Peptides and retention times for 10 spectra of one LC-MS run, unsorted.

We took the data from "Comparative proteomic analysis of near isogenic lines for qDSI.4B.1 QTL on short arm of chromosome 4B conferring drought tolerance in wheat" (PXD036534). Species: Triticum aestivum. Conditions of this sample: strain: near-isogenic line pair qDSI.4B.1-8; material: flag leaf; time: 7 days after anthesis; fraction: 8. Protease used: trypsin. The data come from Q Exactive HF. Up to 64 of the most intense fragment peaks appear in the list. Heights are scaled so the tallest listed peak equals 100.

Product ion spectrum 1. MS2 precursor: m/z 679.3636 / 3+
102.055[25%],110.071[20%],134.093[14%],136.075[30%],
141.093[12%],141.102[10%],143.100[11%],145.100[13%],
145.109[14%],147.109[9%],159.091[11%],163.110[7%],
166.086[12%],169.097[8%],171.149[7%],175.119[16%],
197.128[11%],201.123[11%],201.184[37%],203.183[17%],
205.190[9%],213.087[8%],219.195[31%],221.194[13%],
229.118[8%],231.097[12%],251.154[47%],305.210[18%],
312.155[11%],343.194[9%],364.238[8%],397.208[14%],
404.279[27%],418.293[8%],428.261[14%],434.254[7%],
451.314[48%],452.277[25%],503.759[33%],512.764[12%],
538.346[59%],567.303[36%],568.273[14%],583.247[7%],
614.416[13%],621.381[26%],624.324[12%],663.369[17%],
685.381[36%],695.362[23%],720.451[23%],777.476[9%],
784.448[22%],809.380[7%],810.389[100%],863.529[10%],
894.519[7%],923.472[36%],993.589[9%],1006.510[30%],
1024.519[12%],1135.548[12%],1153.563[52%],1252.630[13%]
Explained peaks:
m/z 451.31: y1 +K(itraq8)
m/z 538.35: y2 +S
m/z 685.38: y3 +M(ox)
m/z 343.19: y3^2
m/z 784.45: y4 +V
m/z 452.28: b1 +(itraq8)-F
m/z 567.30: b2 +D
m/z 624.32: b3 +G
m/z 695.36: b4 +A
m/z 810.39: b5 +D
m/z 923.47: b6 +L
m/z 1024.52: b7 +T
m/z 1153.56: b8 +E
m/z 1252.63: b9 +V
m/z 621.38: y3-CH4SO
m/z 720.45: y4-CH4SO
m/z 1006.51: b7-H2O
m/z 1135.55: b8-H2O
m/z 201.12: DL-CO internal
m/z 213.09: TE-H2O internal
m/z 229.12: DL internal
m/z 231.10: TE internal
m/z 102.06: Imm-E
m/z 305.21: cleaved tag
Peptide call: (itraq8)-FDGADLTEVVM(ox)SK(itraq8)
ID confidence: very high
RT (min): 60.2

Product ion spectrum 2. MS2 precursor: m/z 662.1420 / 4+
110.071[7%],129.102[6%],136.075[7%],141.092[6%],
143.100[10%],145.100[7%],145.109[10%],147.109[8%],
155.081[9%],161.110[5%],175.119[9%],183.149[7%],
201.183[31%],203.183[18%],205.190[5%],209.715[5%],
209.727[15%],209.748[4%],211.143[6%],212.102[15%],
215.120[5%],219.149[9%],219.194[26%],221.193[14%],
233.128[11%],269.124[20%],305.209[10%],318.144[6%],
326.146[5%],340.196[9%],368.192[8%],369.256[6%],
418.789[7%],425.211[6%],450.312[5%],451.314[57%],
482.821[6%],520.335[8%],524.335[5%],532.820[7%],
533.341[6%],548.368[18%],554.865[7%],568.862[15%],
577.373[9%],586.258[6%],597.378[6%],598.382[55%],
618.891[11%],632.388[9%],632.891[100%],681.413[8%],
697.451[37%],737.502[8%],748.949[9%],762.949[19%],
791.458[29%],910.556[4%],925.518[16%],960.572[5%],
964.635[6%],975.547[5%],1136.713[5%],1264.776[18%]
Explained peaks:
m/z 451.31: y1 +K(itraq8)
m/z 598.38: y2 +F
m/z 697.45: y3 +V
m/z 910.56: y6 +GGV
m/z 532.82: y8^2 +PG
m/z 737.50: b1 +(itraq8)-K(itraq8)
m/z 369.26: b1^2
m/z 418.79: b2^2 +V
m/z 964.64: b3 +Q
m/z 482.82: b3^2
m/z 533.34: b4^2 +T
m/z 1136.71: b5 +A
m/z 568.86: b5^2
m/z 1264.78: b6 +Q
m/z 632.89: b6^2
m/z 681.41: b7^2 +P
m/z 762.95: b8^2 +Y
m/z 791.46: b9^2 +G
m/z 925.52: b13^2
m/z 524.34: b4-H2O^2
m/z 155.08: GP internal
m/z 212.10: GPG internal
m/z 269.12: GPGG internal
m/z 318.14: PYG internal
m/z 368.19: PGGGV internal
m/z 136.08: Imm-Y
m/z 305.21: cleaved tag
Peptide call: (itraq8)-K(itraq8)VQTAQPYGPGGGVVFK(itraq8)
ID confidence: very high
RT (min): 41.3

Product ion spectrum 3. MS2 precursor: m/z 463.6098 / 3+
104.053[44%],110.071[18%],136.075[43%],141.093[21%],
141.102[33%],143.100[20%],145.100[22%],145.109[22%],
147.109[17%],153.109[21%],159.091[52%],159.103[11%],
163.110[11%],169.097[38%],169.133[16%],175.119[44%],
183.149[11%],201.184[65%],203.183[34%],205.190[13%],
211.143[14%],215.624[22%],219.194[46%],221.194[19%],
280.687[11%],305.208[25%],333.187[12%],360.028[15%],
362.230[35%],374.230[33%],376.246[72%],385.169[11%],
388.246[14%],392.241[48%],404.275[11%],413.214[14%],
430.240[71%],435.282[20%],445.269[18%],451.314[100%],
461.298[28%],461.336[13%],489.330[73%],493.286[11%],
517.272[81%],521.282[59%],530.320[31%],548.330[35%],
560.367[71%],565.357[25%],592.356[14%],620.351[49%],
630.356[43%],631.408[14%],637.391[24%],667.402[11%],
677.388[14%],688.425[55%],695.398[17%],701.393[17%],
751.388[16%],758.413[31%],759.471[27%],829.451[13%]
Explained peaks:
m/z 175.12: y1 +R
m/z 333.19: y3 +AS
m/z 430.24: y4 +P
m/z 215.62: y4^2
m/z 517.27: y5 +S
m/z 630.36: y6 +L
m/z 701.39: y7 +A
m/z 758.41: y8 +G
m/z 829.45: y9 +A
m/z 376.25: b1 +(itraq8)-A
m/z 489.33: b2 +L
m/z 560.37: b3 +A
m/z 631.41: b4 +A
m/z 688.43: b5 +G
m/z 759.47: b6 +A
m/z 413.21: y4-NH3
m/z 461.34: a2
Peptide call: (itraq8)-ALAAGALSPASR
ID confidence: very high
RT (min): 36.1

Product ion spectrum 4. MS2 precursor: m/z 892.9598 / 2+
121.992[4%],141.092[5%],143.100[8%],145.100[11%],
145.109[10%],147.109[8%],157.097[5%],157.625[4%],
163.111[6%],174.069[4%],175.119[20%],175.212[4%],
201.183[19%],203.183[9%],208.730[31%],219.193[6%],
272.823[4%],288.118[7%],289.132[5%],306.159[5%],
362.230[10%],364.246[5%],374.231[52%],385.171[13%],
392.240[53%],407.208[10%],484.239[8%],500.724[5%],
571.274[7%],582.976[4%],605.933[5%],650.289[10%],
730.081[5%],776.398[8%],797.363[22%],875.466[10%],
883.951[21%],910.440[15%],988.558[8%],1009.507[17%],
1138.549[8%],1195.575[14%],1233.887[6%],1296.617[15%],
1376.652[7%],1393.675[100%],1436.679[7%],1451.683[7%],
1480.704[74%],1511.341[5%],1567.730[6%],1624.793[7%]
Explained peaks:
m/z 175.12: y1 +R
m/z 306.16: y2 +M
m/z 407.21: y3 +T
m/z 650.29: y6 +GGE
m/z 797.36: y7 +F
m/z 910.44: y8 +I
m/z 1009.51: y9 +V
m/z 1138.55: y10 +E
m/z 1195.58: y11 +G
m/z 1296.62: y12 +T
m/z 1393.68: y13 +P
m/z 392.24: b1 +(itraq8)-S
m/z 776.40: b5
m/z 875.47: b6 +V
m/z 988.56: b7 +I
m/z 289.13: y2-NH3
m/z 1376.65: y13-NH3
m/z 364.25: a1
m/z 883.95: prec-H2O^2
m/z 288.12: TGE internal
m/z 385.17: PTGE internal
m/z 484.24: PTGEV internal
Peptide call: (itraq8)-SPTGEVIFGGETMR
ID confidence: very high
RT (min): 48.0

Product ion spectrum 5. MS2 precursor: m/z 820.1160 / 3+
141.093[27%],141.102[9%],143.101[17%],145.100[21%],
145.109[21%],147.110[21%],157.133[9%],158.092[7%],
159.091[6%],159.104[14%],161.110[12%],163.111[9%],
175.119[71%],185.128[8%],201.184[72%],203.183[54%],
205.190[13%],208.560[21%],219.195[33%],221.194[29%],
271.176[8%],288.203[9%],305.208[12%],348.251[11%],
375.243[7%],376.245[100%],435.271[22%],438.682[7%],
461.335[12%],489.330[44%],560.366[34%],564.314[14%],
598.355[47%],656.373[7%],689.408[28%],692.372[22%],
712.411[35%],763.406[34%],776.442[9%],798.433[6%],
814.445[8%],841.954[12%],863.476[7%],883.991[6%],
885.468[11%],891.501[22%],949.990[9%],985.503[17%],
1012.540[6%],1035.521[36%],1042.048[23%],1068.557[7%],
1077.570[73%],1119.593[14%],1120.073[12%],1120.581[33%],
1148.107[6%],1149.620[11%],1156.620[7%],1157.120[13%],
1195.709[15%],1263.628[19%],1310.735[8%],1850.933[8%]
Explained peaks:
m/z 175.12: y1 +R
m/z 288.20: y2 +L
m/z 435.27: y3 +F
m/z 564.31: y4 +E
m/z 692.37: y5 +Q
m/z 763.41: y6 +A
m/z 1195.71: y7 +K(itraq8)
m/z 598.36: y7^2
m/z 1310.74: y8 +D
m/z 712.41: y9^2 +I
m/z 798.43: y11^2 +GD
m/z 841.95: y12^2 +S
m/z 885.47: y13^2 +S
m/z 949.99: y14^2 +E
m/z 985.50: y15^2 +A
m/z 1042.05: y16^2 +L
m/z 376.25: b1 +(itraq8)-A
m/z 489.33: b2 +L
m/z 560.37: b3 +A
m/z 689.41: b4 +E
m/z 776.44: b5 +S
m/z 863.48: b6 +S
m/z 1035.52: b8 +GD
m/z 1263.63: b10 +ID
m/z 883.99: b12^2 +K(itraq8)A
m/z 1012.54: b14^2 +QE
m/z 158.09: y1-NH3
m/z 271.18: y2-NH3
m/z 1077.57: b15-NH3^2
m/z 348.25: a1
m/z 461.34: a2
m/z 814.45: prec-NH3^3
m/z 157.13: LA-CO internal
m/z 185.13: LA internal
Peptide call: (itraq8)-ALAESSGDIDK(itraq8)AQEFLR
ID confidence: very high
RT (min): 58.7

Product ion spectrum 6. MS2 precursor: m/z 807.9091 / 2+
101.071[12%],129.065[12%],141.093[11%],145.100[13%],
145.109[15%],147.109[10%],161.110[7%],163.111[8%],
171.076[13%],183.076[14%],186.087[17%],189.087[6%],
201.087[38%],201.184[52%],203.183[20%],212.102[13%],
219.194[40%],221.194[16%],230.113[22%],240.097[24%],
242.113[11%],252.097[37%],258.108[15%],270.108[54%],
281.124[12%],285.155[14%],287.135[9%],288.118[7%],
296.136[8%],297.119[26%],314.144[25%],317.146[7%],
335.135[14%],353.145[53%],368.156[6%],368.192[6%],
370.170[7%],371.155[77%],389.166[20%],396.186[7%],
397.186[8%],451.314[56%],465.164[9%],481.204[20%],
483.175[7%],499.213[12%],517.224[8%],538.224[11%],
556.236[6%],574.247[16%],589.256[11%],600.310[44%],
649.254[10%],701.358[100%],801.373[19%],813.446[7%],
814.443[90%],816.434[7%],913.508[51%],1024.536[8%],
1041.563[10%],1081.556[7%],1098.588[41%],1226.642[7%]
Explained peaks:
m/z 451.31: y1 +K(itraq8)
m/z 600.31: y2 +C(mmts)
m/z 701.36: y3 +T
m/z 814.44: y4 +I
m/z 913.51: y5 +V
m/z 1041.56: y6 +Q
m/z 1098.59: y7 +G
m/z 1226.64: y8 +Q
m/z 201.09: b2 +(ac)-AS
m/z 288.12: b3 +S
m/z 389.17: b4 +T
m/z 517.22: b5 +Q
m/z 574.25: b6 +G
m/z 801.37: b8 +QV
m/z 1024.54: y6-NH3
m/z 1081.56: y7-NH3
m/z 183.08: b2-H2O
m/z 270.11: b3-H2O
m/z 371.16: b4-H2O
m/z 499.21: b5-H2O
m/z 556.24: b6-H2O
m/z 171.08: ST-H2O internal
m/z 186.09: QG internal
m/z 189.09: ST internal
m/z 212.10: TQ-H2O internal
m/z 230.11: TQ internal
m/z 285.16: GQV internal
m/z 287.14: TQG internal
m/z 314.14: QGQ internal
m/z 317.15: STQ internal
m/z 101.07: Imm-Q
Peptide call: (ac)-ASSTQGQVITC(mmts)K(itraq8)
ID confidence: very high
RT (min): 43.4

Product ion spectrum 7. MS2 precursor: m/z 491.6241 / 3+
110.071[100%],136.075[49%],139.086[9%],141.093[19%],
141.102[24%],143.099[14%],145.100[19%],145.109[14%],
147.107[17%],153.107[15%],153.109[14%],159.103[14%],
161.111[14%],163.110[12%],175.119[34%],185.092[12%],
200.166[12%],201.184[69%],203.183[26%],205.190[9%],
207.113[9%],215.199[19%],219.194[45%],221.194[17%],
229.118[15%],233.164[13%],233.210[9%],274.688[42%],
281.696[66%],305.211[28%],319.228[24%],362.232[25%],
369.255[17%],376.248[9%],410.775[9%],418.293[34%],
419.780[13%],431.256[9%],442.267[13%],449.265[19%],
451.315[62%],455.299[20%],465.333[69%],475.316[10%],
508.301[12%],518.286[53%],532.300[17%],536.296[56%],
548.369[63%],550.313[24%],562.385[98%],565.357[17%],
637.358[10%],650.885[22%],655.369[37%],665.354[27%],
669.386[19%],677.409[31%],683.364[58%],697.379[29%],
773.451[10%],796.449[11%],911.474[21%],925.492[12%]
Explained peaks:
m/z 451.32: y1 +K(itraq8)
m/z 548.37: y2 +P
m/z 274.69: y2^2
m/z 677.41: y3 +E
m/z 376.25: b1 +(itraq8)-A
m/z 550.31: b3 +SS
m/z 697.38: b4 +F
m/z 796.45: b5 +V
m/z 925.49: b6 +E
m/z 532.30: b3-H2O
m/z 669.39: a4
m/z 305.21: cleaved tag
Peptide call: (itraq8)-ASSFVEPK(itraq8)
ID confidence: very high
RT (min): 34.6

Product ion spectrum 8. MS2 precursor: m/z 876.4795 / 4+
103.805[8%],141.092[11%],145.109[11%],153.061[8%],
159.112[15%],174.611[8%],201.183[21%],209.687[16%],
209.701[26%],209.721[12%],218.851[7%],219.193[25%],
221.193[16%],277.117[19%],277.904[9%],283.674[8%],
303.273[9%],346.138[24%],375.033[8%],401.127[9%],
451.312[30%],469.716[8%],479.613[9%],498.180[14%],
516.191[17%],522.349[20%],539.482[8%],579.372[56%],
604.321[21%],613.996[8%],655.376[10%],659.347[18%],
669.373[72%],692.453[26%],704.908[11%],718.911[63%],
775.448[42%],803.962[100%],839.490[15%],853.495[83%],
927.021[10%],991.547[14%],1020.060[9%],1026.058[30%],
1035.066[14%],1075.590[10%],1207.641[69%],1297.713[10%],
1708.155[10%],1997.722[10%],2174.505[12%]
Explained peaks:
m/z 451.31: y1 +K(itraq8)
m/z 522.35: y2 +A
m/z 579.37: y3 +G
m/z 692.45: y4 +L
m/z 1207.64: y9
m/z 604.32: y9^2
m/z 669.37: b7^2
m/z 718.91: b8^2 +V
m/z 775.45: b9^2 +I
m/z 803.96: b10^2 +G
m/z 853.50: b11^2 +V
m/z 927.02: b12^2 +F
m/z 991.55: b13^2 +E
m/z 1035.07: b14^2 +S
m/z 659.35: y10-H2O^2
m/z 1026.06: b14-H2O^2
m/z 1075.59: b15-H2O^2
m/z 277.12: FE internal
m/z 516.19: PSDTD internal
Peptide call: (itraq8)-SK(itraq8)PETGEVIGVFESVQPSDTDLGAK(itraq8)
ID confidence: very high
RT (min): 63.2

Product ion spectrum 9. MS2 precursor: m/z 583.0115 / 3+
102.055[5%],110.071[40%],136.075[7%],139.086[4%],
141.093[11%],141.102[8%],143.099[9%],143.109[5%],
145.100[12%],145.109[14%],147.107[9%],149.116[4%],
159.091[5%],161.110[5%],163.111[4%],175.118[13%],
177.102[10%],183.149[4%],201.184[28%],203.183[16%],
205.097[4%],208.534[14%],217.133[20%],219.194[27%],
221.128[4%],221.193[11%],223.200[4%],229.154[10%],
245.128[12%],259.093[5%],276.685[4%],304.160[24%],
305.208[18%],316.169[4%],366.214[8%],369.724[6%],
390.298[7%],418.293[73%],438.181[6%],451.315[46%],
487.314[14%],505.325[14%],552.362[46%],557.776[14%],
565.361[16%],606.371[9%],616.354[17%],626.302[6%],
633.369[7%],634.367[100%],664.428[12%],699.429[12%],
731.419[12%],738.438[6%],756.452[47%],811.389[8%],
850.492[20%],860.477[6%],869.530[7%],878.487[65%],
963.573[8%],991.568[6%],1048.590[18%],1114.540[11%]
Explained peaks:
m/z 451.32: y1 +K(itraq8)
m/z 552.36: y2 +T
m/z 276.69: y2^2
m/z 699.43: y3 +F
m/z 756.45: y4 +G
m/z 869.53: y5 +L
m/z 418.29: b1 +(itraq8)-L
m/z 505.33: b2 +S
m/z 634.37: b3 +E
m/z 731.42: b4 +P
m/z 878.49: b5 +F
m/z 991.57: b6 +L
m/z 1048.59: b7 +G
m/z 738.44: y4-H2O
m/z 369.72: y4-H2O^2
m/z 487.31: b2-H2O
m/z 616.35: b3-H2O
m/z 860.48: b5-H2O
m/z 390.30: a1
m/z 606.37: a3
m/z 850.49: a5
m/z 963.57: a6
m/z 177.10: GF-CO internal
m/z 205.10: GF internal
m/z 217.13: PF-CO internal
m/z 245.13: PF internal
m/z 102.06: Imm-E
m/z 305.21: cleaved tag
Peptide call: (itraq8)-LSEPFLGFTK(itraq8)
ID confidence: very high
RT (min): 66.4

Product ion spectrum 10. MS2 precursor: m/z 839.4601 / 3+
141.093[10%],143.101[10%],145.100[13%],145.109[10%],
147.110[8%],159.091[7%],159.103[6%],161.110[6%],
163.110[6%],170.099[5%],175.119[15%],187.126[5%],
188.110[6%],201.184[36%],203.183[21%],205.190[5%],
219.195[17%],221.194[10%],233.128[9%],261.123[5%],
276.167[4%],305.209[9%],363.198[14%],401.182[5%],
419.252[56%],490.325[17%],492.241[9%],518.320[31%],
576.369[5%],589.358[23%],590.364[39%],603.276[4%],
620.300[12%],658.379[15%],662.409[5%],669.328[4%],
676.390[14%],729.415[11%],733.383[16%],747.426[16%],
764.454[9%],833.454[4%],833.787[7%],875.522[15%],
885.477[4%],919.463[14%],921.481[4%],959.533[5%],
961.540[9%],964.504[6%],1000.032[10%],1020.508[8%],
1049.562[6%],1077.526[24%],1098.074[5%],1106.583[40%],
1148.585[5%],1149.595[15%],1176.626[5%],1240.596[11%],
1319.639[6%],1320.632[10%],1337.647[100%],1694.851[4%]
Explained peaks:
m/z 175.12: y1 +R
m/z 276.17: y2 +T
m/z 363.20: y3 +S
m/z 492.24: y4 +E
m/z 620.30: y5 +Q
m/z 733.38: y6 +L
m/z 919.46: y7 +W
m/z 1020.51: y8 +T
m/z 1077.53: y9 +G
m/z 1240.60: y10 +Y
m/z 1337.65: y11 +P
m/z 669.33: y11^2
m/z 885.48: y12^2 +K(itraq8)
m/z 964.50: y14^2 +SA
m/z 1000.03: y15^2 +A
m/z 1049.56: y16^2 +V
m/z 419.25: b1 +(itraq8)-N
m/z 518.32: b2 +V
m/z 589.36: b3 +A
m/z 676.39: b4 +S
m/z 747.43: b5 +A
m/z 590.36: b6^2 +K(itraq8)
m/z 603.28: y5-NH3
m/z 1319.64: y11-H2O
m/z 1320.63: y11-NH3
m/z 658.38: b4-H2O
m/z 729.42: b5-H2O
m/z 490.33: a2
m/z 833.45: prec-H2O^3
m/z 833.79: prec-NH3^3
m/z 233.13: PY-CO internal
m/z 261.12: PY internal
m/z 662.41: ASAK(itraq8) internal
m/z 159.09: Imm-W
Peptide call: (itraq8)-NVASAK(itraq8)PYGTWLQESTR
ID confidence: very high
RT (min): 46.2